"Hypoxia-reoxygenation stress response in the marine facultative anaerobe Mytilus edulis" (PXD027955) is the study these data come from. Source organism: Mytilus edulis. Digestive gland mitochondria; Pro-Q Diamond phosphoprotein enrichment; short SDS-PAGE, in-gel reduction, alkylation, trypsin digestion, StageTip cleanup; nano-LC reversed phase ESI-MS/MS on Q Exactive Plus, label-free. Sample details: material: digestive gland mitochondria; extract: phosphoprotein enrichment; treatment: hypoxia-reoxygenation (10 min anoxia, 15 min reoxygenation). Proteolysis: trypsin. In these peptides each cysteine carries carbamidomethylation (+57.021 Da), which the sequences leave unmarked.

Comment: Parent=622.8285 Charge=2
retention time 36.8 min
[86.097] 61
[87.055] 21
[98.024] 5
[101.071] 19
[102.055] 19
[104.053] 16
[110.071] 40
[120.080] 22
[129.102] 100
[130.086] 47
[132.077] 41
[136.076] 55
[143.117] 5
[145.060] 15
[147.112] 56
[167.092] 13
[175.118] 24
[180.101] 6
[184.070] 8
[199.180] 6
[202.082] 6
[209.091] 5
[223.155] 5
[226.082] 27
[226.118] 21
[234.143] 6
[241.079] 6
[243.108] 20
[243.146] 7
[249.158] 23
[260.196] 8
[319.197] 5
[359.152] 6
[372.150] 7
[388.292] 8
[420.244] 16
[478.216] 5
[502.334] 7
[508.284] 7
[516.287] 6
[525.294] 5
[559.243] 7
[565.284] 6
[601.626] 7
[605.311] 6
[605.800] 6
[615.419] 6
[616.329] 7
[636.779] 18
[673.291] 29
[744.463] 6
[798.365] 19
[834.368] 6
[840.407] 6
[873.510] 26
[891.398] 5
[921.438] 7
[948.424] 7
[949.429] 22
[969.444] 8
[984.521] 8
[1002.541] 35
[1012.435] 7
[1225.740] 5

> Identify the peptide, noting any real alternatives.
NQEEELNKLK (99%)

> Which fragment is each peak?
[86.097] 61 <immonium L/I>
[87.055] 21 <a1>
[98.024] 5 <unknown>
[101.071] 19 <immonium Q>
[102.055] 19 <immonium E>
[104.053] 16 <unknown>
[110.071] 40 <unknown>
[120.080] 22 <unknown>
[129.102] 100 <y1-H2O>
[130.086] 47 <y1-NH3>
[132.077] 41 <unknown>
[136.076] 55 <unknown>
[143.117] 5 <unknown>
[145.060] 15 <unknown>
[147.112] 56 <y1>
[167.092] 13 <unknown>
[175.118] 24 <unknown>
[180.101] 6 <unknown>
[184.070] 8 <unknown>
[199.180] 6 <unknown>
[202.082] 6 <unknown>
[209.091] 5 <unknown>
[223.155] 5 <unknown>
[226.082] 27 <b2-NH3>
[226.118] 21 <unknown>
[234.143] 6 <unknown>
[241.079] 6 <unknown>
[243.108] 20 <b2>
[243.146] 7 <unknown>
[249.158] 23 <unknown>
[260.196] 8 <y2>
[319.197] 5 <unknown>
[359.152] 6 <unknown>
[372.150] 7 <b3>
[388.292] 8 <y3>
[420.244] 16 <unknown>
[478.216] 5 <unknown>
[502.334] 7 <y4>
[508.284] 7 <unknown>
[516.287] 6 <unknown>
[525.294] 5 <unknown>
[559.243] 7 <unknown>
[565.284] 6 <unknown>
[601.626] 7 <unknown>
[605.311] 6 <unknown>
[605.800] 6 <unknown>
[615.419] 6 <y5>
[616.329] 7 <unknown>
[636.779] 18 <unknown>
[673.291] 29 <unknown>
[744.463] 6 <y6>
[798.365] 19 <unknown>
[834.368] 6 <unknown>
[840.407] 6 <unknown>
[873.510] 26 <y7>
[891.398] 5 <unknown>
[921.438] 7 <unknown>
[948.424] 7 <unknown>
[949.429] 22 <unknown>
[969.444] 8 <unknown>
[984.521] 8 <y8-H2O>
[1002.541] 35 <y8>
[1012.435] 7 <unknown>
[1225.740] 5 <unknown>

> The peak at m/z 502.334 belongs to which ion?
Identity of m/z 502.334: y4 - the last 4 residues (NKLK), charge 1+.

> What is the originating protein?
EPS15 (MEDL_4772, A0A8S3PZB6), residues 497 to 506.